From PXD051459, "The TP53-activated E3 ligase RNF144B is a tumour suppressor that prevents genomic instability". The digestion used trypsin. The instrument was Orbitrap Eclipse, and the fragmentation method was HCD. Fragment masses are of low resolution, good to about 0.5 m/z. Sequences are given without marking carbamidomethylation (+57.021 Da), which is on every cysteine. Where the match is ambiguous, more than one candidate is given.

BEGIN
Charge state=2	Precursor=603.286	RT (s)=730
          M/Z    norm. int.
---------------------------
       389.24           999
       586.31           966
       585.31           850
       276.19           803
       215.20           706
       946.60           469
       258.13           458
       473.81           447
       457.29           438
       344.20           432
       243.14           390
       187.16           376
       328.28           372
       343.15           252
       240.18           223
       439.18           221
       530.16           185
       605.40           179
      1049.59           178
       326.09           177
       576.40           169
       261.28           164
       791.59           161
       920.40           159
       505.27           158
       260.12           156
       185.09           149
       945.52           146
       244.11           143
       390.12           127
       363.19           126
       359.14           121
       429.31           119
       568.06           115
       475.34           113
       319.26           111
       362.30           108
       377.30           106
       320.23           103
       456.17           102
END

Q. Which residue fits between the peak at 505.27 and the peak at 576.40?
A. Gap: 71.13 | Match: alanine (A) | Residue mass: 71.04

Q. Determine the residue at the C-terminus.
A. Lysine, i.e. K.

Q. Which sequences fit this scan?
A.
- GVEESQAAASEK 0.95

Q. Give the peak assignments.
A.
ion	m/z
a3	258.13
y2	276.19
y3	363.19
y5	505.27
y6	576.40
y8	791.59
y9	920.40
y10	1049.59